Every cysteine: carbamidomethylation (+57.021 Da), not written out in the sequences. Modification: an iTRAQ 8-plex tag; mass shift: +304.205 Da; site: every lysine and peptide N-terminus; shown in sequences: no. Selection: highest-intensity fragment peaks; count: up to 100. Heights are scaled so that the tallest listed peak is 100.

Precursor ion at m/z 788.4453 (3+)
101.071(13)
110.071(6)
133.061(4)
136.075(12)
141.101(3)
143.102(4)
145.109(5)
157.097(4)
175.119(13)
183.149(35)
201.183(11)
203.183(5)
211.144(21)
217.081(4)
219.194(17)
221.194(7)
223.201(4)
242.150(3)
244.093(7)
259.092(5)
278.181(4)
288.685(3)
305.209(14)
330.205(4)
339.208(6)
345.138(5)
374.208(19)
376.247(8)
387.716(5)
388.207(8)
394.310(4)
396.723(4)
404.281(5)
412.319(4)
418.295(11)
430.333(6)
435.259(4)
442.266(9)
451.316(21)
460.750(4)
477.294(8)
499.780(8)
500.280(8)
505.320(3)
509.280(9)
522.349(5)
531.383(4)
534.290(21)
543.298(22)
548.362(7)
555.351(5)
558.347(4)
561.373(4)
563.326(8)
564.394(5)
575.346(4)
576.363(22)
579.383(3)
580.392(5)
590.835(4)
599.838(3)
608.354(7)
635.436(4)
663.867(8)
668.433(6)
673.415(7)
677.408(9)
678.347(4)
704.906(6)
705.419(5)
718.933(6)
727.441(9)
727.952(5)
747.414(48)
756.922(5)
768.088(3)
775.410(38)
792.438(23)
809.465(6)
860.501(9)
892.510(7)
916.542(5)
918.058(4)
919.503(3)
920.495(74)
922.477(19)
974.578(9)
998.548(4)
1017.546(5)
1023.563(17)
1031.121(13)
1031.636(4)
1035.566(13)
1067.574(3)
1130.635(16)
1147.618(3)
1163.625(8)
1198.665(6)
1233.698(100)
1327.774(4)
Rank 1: ATVTDQPIPLYLPAAFVSR - very high, 99%
Chemical formula: C103[13C]7H175N26[15N]O30
Theoretical neutral mass: 2362.3203 Da
Matched intensity: 43%
Protein: Metallo-beta-lactamase domain-containing protein (PTTT1_LOCUS30172, A0A8J9S9V2)
Position in protein: 78-96
Residues the ladder does not order: P9-L10, P13-S18
Fragment assignments: immonium Q (101.071), immonium Y (136.075), y1 (175.119), cleaved tag (305.209), int TDQ (345.138), y7^2 (374.208), b1 (376.247), b2 (477.294), a3 (548.362), b3-H2O (558.347), b3 (576.363), y11-H2O^2 (608.354), b4 (677.408), y7 (747.414), b5 (792.438), y8 (860.501), b6 (920.495), b7 (1017.546), y9 (1023.563), b8 (1130.635), y11 (1233.698)

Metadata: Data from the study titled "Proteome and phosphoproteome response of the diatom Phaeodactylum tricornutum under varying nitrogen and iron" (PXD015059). The sample was sourced from Phaeodactylum tricornutum. Sample conditions: material: cells. The digestion used trypsin. Tandem mass spectra were obtained on LTQ Orbitrap Velos.